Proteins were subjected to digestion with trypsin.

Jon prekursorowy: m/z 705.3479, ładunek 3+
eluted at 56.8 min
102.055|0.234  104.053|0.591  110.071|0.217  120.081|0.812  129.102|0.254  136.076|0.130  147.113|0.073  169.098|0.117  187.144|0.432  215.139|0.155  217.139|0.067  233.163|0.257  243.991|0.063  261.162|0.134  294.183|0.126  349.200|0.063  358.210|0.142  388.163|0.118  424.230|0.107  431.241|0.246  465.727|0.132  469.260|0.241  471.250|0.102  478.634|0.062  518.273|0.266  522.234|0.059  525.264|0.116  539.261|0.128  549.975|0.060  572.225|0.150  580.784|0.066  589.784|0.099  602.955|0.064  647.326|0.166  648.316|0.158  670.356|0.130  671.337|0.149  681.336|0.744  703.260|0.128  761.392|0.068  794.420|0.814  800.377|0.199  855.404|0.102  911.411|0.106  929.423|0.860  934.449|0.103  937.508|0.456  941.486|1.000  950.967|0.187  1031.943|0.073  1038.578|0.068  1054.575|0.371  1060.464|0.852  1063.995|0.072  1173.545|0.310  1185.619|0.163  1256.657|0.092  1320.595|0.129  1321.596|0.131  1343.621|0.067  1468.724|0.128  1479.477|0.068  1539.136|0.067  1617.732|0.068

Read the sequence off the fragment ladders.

The precursor ion (m/z 705.3479, charge 3+) has a neutral mass of 2113.022 Da.

Stepping through the y ions from the C-terminus, beginning from water plus a proton (19.018):
y1 147.113: +128.095 = K
y2 294.183: +147.070 = F
y3 431.241: +137.058 = H
y4 518.273: +87.032 = S
y5 681.336: +163.063 = Y
y6 794.420: +113.084 = L/I
y7 941.486: +147.066 = F
y8 1054.575: +113.089 = L/I
y9 1185.619: +131.044 = M
Gap from the last y ion to MH+: 928.41 = unidentified residues

b series | from N-terminus | start H+ (1.007):
b ion 358.210: +357.203 = unidentified residues
b ion 671.337: +313.127 = unidentified residues
b ion 800.377: +129.040 = E
b ion 929.423: +129.046 = E
b ion 1060.464: +131.041 = M
b ion 1173.545: +113.081 = L/I

These steps get as far as <357.203><313.127>EEMLFLYSHFK, leaving the gaps open. Any L could be I.

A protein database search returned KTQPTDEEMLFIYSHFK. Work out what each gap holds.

357.203 = KTQ (calculated 357.201)
313.127 = PTD (calculated 313.127)
Its calculated mass is 2113.019 Da, and the precursor gives 2113.022.

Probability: 99%
Labelled peaks:
ion	m/z
y7	941.486
b8	929.423
b9	1060.464
y6	794.420
F immonium	120.081
y5	681.336
M immonium	104.053
y8	1054.575
b10	1173.545
y4	518.273
internal LF-CO	233.163
y1-H2O	129.102
y3	431.241
E immonium	102.055
H immonium	110.071
b7	800.377
y9	1185.619
internal PTDEE	572.225
b6	671.337
b3	358.210
internal LF	261.162
Y immonium	136.076
internal PTDEEM	703.260
y2	294.183
internal YSH	388.163
b8-H2O	911.411
y15-NH3^2	934.449
y7^2	471.250
y1	147.113